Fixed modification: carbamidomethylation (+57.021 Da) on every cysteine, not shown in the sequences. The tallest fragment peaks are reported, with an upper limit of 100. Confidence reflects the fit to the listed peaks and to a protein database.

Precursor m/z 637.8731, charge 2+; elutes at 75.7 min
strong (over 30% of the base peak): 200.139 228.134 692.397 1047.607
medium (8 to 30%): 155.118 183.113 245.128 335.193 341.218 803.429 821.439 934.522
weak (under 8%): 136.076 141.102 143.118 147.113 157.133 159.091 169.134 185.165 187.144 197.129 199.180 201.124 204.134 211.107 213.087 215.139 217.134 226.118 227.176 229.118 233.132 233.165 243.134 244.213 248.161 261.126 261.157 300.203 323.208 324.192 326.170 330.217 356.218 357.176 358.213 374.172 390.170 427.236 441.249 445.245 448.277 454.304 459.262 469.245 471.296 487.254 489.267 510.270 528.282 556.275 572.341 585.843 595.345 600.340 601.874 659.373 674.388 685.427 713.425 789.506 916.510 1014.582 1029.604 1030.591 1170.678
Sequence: NILLEPFISTK
Posterior probability: 99%
Other candidates: nothing close
Explained intensity: 80%
Bond coverage: 9 of 10
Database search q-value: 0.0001
From protein: E3 ubiquitin-protein ligase listerin (EHI_190430, C4M9T6)
Protein positions: 37-47
Organism: Entamoeba histolytica
Neutral mass: 1273.732 Da
Fragment assignments: 200.139 is a2+, 692.397 is y6+, 228.134 is b2+, 1047.607 is y9+, 934.522 is y8+, 341.218 is b3+, 821.439 is y7+, 335.193 is y3+, 183.113 is internal IS-H2O, 803.429 is y7-H2O+, 245.128 is internal PF, 199.180 is internal IL-CO, 448.277 is y4+, 227.176 is internal IL, 358.213 is internal PFI, 147.113 is y1+, 201.124 is internal IS, 445.245 is internal PFIS, 217.134 is internal PF-CO, 356.218 is internal LLE, 248.161 is y2+, 487.254 is internal LEPF, 595.345 is y5+, 674.388 is y6-H2O+, 324.192 is b3-NH3+, 215.139 is internal LE-CO, 243.134 is internal LE, 454.304 is b4+, 572.341 is y10-NH3++, 374.172 is internal EPF, 323.208 is b3-H2O+, 211.107 is b2-NH3+, 1030.591 is y9-NH3+, 1029.604 is y9-H2O+, 916.510 is y8-H2O+

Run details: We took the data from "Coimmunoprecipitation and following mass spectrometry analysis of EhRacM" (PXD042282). The sample material stems from Entamoeba histolytica HM-1:IMSS. Sample conditions: strain: HM-1:IMSS; material: trophozoites; genotype: HA-EhRacM overexpression; treatment: DSP crosslinking; medium: BIS medium; extract: anti-HA co-immunoprecipitation eluate. Protease used: trypsin. The measurements were made on Orbitrap Fusion Lumos.